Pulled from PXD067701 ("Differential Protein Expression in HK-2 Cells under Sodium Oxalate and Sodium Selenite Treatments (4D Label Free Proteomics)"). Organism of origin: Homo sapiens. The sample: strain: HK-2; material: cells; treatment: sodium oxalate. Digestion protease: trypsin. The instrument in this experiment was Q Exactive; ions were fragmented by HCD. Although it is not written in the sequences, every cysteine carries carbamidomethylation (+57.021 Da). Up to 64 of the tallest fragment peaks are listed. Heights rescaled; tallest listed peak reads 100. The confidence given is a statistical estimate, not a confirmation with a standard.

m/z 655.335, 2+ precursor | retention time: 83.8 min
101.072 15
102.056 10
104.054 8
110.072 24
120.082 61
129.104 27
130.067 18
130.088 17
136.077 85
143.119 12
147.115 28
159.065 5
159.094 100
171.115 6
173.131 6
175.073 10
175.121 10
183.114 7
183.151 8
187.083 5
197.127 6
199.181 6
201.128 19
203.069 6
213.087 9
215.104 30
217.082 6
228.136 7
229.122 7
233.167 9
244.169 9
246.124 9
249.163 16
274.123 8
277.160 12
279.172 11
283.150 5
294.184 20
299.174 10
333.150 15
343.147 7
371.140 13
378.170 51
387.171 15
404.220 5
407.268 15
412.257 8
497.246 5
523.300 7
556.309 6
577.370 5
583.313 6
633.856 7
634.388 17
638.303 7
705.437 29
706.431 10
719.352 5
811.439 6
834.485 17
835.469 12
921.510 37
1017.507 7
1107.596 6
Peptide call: DSWSEAGGILFK (0.99)
Mods: none
Calculated mass: 1308.6350 Da
Bonds covered: 9 of 11
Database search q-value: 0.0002
Protein match: Chromatin assembly factor 1 subunit A (CHAF1A, Q13111)
Taxon: Homo sapiens
Observed mass: 1308.655 Da
Residues whose order the peaks leave open: D1-S2, G8-I9
Assigned peaks: imm(E) = 102.056; imm(F) = 120.082; y1-H2O = 129.104; y1-NH3 = 130.088; y1 = 147.115; imm(W) = 159.094; a2 = 175.073; b2 = 203.069; int GGI = 228.136; y2-NH3 = 277.160; y2 = 294.184; int AGGI = 299.174; b3-H2O = 371.140; y3 = 407.268; y5 = 577.370; y6 = 634.388; y7 = 705.437; y8 = 834.485; y9 = 921.510; y10 = 1107.596